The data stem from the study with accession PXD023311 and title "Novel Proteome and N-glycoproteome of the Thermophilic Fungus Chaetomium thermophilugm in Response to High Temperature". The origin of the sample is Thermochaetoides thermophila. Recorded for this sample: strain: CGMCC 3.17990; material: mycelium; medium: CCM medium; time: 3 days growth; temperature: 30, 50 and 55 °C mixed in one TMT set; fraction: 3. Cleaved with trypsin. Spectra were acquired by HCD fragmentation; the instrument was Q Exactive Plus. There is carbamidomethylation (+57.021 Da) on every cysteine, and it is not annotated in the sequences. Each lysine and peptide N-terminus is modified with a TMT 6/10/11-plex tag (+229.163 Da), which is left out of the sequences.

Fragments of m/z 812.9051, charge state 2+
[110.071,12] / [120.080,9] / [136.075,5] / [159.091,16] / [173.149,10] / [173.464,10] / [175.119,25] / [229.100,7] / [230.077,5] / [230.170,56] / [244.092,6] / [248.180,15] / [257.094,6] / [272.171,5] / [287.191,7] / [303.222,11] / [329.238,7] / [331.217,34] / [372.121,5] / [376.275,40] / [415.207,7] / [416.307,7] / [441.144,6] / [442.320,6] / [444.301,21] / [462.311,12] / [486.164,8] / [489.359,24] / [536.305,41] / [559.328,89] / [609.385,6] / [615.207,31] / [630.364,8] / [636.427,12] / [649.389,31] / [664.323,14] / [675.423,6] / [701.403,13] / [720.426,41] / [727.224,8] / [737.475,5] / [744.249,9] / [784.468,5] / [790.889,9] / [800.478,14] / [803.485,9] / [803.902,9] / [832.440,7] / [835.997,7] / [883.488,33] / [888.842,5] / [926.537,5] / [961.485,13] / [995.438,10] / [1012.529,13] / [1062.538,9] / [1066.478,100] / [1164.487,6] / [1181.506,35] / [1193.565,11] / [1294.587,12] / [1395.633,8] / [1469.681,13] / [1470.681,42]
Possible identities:
#1 TIN(+0.98)AAMETMWAR [99%]
Mods: deamidation on N3; Chemical formula: C67[13C]4H114N17[15N]O21S2; Theoretical neutral mass: 1623.7952 Da; Error: +0.3 ppm; Share of listed intensity explained: 48%; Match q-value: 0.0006; Species: Chaetomium thermophilum; Neutral mass: 1623.796 Da; Residues the ladder does not order: W10-A11
Peak identities: 159.091 is W immonium; 175.119 is y1; 230.170 is intact tag; 303.222 is a1; 331.217 is b1; 415.207 is y3-NH3; 416.307 is a2; 444.301 is b2; 559.328 is b3; 630.364 is b4; 664.323 is y5; 701.403 is b5; 803.902 is parent-H2O 2+; 832.440 is b6; 961.485 is b7; 995.438 is y8; 1062.538 is b8; 1066.478 is y9; 1164.487 is y10-NH3; 1181.506 is y10; 1193.565 is b9; 1294.587 is y11